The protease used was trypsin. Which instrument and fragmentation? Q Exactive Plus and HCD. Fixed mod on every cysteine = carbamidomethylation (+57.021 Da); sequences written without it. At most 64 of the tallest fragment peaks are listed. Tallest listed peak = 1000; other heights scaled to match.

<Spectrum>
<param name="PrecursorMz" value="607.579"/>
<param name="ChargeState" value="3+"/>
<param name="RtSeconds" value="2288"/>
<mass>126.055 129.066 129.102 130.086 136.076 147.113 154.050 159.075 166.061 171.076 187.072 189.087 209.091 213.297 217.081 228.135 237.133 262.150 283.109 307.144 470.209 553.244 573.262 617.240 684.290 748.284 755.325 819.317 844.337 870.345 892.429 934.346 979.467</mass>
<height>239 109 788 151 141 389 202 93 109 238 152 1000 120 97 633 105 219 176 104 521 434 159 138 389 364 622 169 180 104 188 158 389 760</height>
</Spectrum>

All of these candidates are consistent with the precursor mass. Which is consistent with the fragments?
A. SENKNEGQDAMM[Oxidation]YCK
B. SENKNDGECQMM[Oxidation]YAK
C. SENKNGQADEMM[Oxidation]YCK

Choice A (SENKNEGQDAMM[Oxidation]YCK). The b and y ion matches total 9 for A, 3 for B and 7 for C.

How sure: very likely, 95%
Annotation: y1-H2O (129.102); y1-NH3 (130.086); imm(Y) (136.076); y1 (147.113); internal EG-CO (159.075); internal EG (187.072); a2 (189.087); b2 (217.081); y2 (307.144); y3 (470.209); y4-CH4SO (553.244); b5 (573.262); y4 (617.240); b6-H2O (684.290); y5 (748.284); y6-CH4SO (755.325); y6 (819.317); y7-CH4SO (870.345); y7 (934.346)